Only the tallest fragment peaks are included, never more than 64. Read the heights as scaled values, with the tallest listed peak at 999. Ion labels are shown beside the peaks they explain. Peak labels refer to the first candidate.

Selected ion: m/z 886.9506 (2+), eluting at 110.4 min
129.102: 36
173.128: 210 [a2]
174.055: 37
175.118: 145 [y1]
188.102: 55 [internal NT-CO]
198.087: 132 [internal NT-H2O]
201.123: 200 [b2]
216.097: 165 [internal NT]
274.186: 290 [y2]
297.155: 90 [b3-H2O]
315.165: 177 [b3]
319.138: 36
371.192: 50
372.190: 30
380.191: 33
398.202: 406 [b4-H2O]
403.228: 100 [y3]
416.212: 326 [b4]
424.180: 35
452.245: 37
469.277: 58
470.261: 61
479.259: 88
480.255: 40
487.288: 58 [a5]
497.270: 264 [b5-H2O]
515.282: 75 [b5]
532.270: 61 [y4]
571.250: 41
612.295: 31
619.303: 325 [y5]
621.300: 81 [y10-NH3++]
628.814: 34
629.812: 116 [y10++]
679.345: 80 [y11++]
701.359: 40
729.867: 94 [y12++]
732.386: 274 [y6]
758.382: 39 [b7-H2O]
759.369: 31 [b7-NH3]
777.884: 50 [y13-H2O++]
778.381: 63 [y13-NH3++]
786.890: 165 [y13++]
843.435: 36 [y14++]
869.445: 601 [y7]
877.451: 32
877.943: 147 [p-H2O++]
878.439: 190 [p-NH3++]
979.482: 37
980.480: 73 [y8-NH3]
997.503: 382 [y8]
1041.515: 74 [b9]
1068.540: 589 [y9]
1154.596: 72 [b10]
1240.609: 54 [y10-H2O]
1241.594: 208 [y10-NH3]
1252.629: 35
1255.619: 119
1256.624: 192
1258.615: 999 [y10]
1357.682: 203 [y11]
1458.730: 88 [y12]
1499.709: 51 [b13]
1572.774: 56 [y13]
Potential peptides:
1) SLNTVW(kyn)AQHLSEEVR [90%]
PTMs: oxidation to kynurenine on W6
Molecular formula: C76H121N23O26
Calculated mass: 1771.8853 Da
Explained intensity: 88%
Bonds covered: 14 of 14
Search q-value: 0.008

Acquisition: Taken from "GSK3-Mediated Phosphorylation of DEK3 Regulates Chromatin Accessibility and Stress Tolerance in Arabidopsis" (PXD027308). Organism(s): Arabidopsis thaliana. Sample details: material: seedling nuclei; time: 10 days old; genotype: DEK3 T313D-GFP (phospho-mimic); treatment: GFP immunoprecipitation; extract: anti-GFP pull-down of cross-linked nuclear extract. The peptides come from proteins digested with trypsin. Instrument: Q Exactive, HCD.